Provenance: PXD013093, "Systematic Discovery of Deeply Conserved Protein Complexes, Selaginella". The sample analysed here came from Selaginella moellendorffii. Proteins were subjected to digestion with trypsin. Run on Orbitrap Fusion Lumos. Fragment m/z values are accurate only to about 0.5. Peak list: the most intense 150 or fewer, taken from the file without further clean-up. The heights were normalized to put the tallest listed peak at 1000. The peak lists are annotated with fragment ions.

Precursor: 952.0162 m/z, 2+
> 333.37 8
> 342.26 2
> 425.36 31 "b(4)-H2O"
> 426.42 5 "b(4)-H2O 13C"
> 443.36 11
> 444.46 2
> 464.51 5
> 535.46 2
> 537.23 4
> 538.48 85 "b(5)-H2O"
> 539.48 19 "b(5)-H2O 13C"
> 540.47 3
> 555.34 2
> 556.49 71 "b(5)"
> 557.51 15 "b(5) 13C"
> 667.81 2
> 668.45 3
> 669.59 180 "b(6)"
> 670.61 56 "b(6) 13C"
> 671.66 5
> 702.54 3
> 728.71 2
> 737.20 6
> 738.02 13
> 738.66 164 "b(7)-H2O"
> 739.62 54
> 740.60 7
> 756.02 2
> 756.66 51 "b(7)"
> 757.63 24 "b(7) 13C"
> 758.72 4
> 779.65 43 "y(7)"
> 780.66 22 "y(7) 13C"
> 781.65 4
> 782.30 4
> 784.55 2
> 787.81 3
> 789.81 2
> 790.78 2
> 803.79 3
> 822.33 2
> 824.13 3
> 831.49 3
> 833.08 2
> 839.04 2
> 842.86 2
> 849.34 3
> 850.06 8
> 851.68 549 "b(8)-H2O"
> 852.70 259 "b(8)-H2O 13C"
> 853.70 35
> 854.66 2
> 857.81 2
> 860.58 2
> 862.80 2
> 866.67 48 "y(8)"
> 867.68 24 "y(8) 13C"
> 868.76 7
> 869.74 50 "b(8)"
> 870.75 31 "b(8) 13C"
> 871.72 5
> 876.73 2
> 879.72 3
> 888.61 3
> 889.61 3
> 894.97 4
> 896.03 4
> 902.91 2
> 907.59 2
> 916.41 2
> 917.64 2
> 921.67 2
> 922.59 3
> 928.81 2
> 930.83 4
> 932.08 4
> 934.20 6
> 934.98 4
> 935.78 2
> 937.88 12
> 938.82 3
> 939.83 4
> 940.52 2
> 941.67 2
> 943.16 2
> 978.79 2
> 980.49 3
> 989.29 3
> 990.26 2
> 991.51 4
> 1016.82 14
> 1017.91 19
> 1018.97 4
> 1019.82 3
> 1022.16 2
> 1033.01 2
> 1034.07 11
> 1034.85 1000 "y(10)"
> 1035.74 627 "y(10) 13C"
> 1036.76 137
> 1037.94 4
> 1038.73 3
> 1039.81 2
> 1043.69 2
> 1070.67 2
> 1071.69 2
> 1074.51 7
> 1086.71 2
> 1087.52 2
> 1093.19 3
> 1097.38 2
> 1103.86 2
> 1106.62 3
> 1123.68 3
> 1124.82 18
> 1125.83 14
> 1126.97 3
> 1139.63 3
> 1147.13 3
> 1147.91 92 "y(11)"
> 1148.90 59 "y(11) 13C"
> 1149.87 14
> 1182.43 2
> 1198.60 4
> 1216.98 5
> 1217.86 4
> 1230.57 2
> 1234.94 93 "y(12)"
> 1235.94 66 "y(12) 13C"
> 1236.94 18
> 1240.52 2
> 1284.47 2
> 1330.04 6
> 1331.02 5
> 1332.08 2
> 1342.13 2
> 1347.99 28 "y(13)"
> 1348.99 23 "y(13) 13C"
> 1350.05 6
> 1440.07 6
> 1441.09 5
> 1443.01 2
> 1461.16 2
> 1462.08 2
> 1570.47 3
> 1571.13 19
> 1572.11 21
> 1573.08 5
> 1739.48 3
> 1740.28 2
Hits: {"(ac)-AEVTLLSLPASPFAMSVK": 0.99}
PTMs: acetylation on the N-terminus; Chemical formula: C87H143N19O26S; Share of listed intensity explained: 83%; Bonds covered: 6 of 17; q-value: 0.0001